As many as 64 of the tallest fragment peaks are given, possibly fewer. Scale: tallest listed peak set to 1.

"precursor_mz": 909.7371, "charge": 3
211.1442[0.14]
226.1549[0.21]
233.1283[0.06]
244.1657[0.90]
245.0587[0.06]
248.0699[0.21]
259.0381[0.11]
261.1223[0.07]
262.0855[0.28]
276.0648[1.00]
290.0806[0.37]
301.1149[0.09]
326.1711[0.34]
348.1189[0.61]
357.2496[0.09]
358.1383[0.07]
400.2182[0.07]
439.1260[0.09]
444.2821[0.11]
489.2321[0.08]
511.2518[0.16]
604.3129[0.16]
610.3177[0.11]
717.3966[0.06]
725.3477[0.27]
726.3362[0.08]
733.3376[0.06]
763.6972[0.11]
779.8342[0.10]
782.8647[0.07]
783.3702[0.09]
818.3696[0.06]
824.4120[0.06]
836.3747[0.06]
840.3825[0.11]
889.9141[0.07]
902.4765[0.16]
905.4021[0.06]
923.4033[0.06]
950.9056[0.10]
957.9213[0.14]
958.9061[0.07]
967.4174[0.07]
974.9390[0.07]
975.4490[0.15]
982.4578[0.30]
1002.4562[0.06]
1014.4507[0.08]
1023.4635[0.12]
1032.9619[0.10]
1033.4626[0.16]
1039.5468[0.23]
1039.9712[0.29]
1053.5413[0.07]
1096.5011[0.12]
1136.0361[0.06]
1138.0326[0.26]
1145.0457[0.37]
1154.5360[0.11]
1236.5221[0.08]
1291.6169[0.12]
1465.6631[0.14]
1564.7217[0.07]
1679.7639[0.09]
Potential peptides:
1. DC(cam)YPLDGQVDVC(pam)HDHGQIC(cam)SLPK (confidence 90%)
Chemical formula: C114H175N33O39S3
Calculated mass: 2726.1887 Da
Precursor error: +0.3 ppm
Bond coverage: 15 of 22
Stretches of unproven order: D1-C2, P4-L5, G7-Q8, H13-H15, G16-Q17, P22-K23
Matched peaks:
211.1442[0.14] <int(PL)>
226.1549[0.21] <y2-18>
233.1283[0.06] <int(YP-28)>
244.1657[0.90] <y2>
245.0587[0.06] <unknown>
248.0699[0.21] <a2>
259.0381[0.11] <unknown>
261.1223[0.07] <int(YP)>
262.0855[0.28] <unknown>
276.0648[1.00] <b2>
290.0806[0.37] <unknown>
301.1149[0.09] <int(DGQ)>
326.1711[0.34] <int(PLD)>
348.1189[0.61] <unknown>
357.2496[0.09] <y3>
358.1383[0.07] <unknown>
400.2182[0.07] <unknown>
439.1260[0.09] <b3>
444.2821[0.11] <y4>
489.2321[0.08] <int(YPLD)>
511.2518[0.16] <int(PLDGQ)>
604.3129[0.16] <y5>
610.3177[0.11] <int(PLDGQV)>
717.3966[0.06] <y6>
725.3477[0.27] <unknown>
726.3362[0.08] <unknown>
733.3376[0.06] <y12^2>
763.6972[0.11] <y20^3>
779.8342[0.10] <unknown>
782.8647[0.07] <y13^2>
783.3702[0.09] <y13^2 13C>
818.3696[0.06] <unknown>
824.4120[0.06] <unknown>
836.3747[0.06] <unknown>
840.3825[0.11] <y14^2>
889.9141[0.07] <y15^2>
902.4765[0.16] <y8>
905.4021[0.06] <unknown>
923.4033[0.06] <unknown>
950.9056[0.10] <unknown>
957.9213[0.14] <unknown>
958.9061[0.07] <unknown>
967.4174[0.07] <unknown>
974.9390[0.07] <unknown>
975.4490[0.15] <unknown>
982.4578[0.30] <y17^2>
1002.4562[0.06] <unknown>
1014.4507[0.08] <unknown>
1023.4635[0.12] <unknown>
1032.9619[0.10] <unknown>
1033.4626[0.16] <unknown>
1039.5468[0.23] <unknown>
1039.9712[0.29] <y18^2>
1053.5413[0.07] <unknown>
1096.5011[0.12] <unknown>
1136.0361[0.06] <y20-18^2>
1138.0326[0.26] <unknown>
1145.0457[0.37] <y20^2>
1154.5360[0.11] <unknown>
1236.5221[0.08] <unknown>
1291.6169[0.12] <y11>
1465.6631[0.14] <y12>
1564.7217[0.07] <y13>
1679.7639[0.09] <y14>

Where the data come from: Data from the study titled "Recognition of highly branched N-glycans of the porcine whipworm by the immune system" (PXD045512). The sample was obtained from Trichuris suis. Digestion enzyme: trypsin. Data were collected on Q Exactive.